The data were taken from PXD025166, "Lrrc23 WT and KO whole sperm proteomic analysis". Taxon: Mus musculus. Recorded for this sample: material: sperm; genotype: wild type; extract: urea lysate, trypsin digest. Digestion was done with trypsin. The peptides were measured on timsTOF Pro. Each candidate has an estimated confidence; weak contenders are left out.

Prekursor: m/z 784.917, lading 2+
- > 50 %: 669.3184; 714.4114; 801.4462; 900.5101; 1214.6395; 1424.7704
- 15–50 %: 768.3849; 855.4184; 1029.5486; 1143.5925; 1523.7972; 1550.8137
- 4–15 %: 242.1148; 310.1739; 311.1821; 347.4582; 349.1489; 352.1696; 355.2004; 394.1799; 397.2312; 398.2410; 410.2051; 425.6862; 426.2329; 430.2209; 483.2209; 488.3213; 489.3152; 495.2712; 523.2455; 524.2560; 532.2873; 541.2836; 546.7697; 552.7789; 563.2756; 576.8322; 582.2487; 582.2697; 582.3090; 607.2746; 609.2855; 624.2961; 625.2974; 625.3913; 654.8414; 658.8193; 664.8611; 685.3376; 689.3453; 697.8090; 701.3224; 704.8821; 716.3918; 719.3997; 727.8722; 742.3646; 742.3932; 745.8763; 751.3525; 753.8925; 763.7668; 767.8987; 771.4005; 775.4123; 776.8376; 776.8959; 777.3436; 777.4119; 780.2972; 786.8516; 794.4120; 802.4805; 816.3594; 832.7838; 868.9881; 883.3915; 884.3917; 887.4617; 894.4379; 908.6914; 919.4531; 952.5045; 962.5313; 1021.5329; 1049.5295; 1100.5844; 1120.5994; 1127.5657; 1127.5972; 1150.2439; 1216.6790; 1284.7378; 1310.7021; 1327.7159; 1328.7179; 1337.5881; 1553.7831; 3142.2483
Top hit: (+57.02)-SPLANEVSPETVLR, more likely than not, 70%; else none of these, less likely, 30%
Measured neutral mass: 1567.819 Da
Fragment assignments:
mz,ion
488.3213,y(4)
714.4114,y(6)
801.4462,y(7)
900.5101,y(8)
1029.5486,y(9)
1143.5925,y(10)
1214.6395,y(11)
1327.7159,y(12)
1424.7704,y(13)
242.1148,b(2)
355.2004,b(3)
426.2329,b(4)
669.3184,b(6)
768.3849,b(7)
855.4184,b(8)
1310.7021,y(12)-NH3
523.2455,b(5)-NH3
751.3525,b(7)-NH3
398.2410,a(4)